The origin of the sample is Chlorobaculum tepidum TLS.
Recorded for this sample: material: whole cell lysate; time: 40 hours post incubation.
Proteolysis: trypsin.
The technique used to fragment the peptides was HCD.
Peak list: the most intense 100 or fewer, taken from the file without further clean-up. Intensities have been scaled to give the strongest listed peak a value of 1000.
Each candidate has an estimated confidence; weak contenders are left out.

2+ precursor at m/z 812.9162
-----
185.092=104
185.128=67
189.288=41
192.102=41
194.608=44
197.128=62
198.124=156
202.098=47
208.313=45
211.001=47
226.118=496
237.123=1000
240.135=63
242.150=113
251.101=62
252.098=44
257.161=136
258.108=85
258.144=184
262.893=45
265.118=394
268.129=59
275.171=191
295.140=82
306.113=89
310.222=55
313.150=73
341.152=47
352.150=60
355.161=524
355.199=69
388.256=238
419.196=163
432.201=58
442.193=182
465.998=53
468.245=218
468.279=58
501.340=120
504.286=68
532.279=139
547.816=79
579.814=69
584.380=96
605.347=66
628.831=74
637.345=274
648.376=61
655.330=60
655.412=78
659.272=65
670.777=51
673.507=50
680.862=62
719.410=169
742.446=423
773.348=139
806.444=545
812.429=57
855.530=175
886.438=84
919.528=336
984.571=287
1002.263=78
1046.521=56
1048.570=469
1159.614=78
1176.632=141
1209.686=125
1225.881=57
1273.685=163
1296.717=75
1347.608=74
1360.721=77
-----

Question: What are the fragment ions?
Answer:
  275.17 y2+ +QK
  388.26 y3+ +L
  501.34 y4+ +I
  648.38 y5+ +M[Oxidation]
  719.41 y6+ +A
  806.44 y7+ +S
  919.53 y8+ +I
  1048.57 y9+ +E
  1176.63 y10+ +Q
  1273.69 y11+ +P
  637.35 y11++
  1360.72 y12+ +S
  680.86 y12++
  265.12 b2+ +TY
  352.15 b3+ +S
  257.16 y2-H2O+
  258.14 y2-NH3+
  584.38 y5-CH4SO+
  655.41 y6-CH4SO+
  742.45 y7-CH4SO+
  855.53 y8-CH4SO+
  984.57 y9-CH4SO+
  579.81 y10-H2O++
  1209.69 y11-CH4SO+
  605.35 y11-CH4SO++
  628.83 y11-NH3++
  1296.72 y12-CH4SO+
  237.12 a2+
  185.09 int(SP)
  198.12 int(PQ-CO)
  226.12 int(PQ)
  242.15 int(LQ)
  251.10 int(YS)
  258.11 int(QE)
  295.14 int(SPQ-H2O)
  306.11 int(SAM[Oxidation])
  313.15 int(SPQ)
  355.16 int(PQE)
  419.20 int(ISAM[Oxidation])
  442.19 int(SPQE)
  468.25 int(PQEI)

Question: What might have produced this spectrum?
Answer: TYSPQEISAM[Oxidation]ILQK
Estimated probability: 0.99

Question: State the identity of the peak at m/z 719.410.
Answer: Peak at m/z 719.410, assigned y6+: the last 6 residues (AMILQK), charge 1+.